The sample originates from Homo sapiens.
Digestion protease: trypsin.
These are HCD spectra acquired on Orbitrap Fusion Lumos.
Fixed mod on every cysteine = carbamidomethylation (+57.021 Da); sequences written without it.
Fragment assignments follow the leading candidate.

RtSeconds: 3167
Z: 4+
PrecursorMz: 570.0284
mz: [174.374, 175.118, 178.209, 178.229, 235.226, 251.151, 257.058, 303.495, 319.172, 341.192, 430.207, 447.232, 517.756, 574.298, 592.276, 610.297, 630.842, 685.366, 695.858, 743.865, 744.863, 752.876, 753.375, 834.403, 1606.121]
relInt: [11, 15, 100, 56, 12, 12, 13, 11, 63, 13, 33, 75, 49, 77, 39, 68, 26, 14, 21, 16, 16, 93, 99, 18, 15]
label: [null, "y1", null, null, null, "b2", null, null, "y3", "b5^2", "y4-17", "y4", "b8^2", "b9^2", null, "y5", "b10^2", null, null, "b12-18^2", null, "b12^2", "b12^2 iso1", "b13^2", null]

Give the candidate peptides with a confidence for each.
HLK[+114.0429]STHSELLEDYYQSGR (confidence 0.99)